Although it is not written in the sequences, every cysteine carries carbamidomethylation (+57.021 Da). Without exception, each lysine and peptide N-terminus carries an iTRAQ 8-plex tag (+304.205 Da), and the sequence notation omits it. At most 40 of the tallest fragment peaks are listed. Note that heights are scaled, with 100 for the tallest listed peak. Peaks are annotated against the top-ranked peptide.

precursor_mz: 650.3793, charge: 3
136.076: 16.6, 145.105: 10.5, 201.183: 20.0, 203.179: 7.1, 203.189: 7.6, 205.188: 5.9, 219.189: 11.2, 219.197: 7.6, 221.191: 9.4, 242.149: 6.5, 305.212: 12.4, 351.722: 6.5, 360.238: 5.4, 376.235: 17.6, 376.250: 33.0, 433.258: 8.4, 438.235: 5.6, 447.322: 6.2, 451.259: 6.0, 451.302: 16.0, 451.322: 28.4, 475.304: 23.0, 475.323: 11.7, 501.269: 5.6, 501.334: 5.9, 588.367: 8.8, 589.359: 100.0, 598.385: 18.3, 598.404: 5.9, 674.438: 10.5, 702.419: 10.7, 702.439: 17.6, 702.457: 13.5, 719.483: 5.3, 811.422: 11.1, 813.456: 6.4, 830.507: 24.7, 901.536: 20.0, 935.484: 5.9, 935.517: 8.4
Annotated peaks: y1+ at 451.322, y2+ at 598.385, y5+ at 935.517, b1+ at 376.250, b2+ at 475.323, b3+ at 589.359, b4+ at 702.439, b5+ at 830.507, b6+ at 901.536, a2+ at 447.322, internal LQ at 242.149, Y immonium at 136.076, whole tag at 305.212
Peptide: AVNLQALSSYFK (confident, 99%)
Modified residues: only the fixed ones | Molecular formula: C76[13C]14H145N21[15N]2O24 | Explained intensity: 54% | Backbone bonds with an ion: 9 of 11 | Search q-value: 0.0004 | Measured neutral mass: 1948.116 Da

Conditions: Biological source: Felis catus. Sample conditions: time: 7 days post-infection. Digested with trypsin. Instrument = TripleTOF 5600.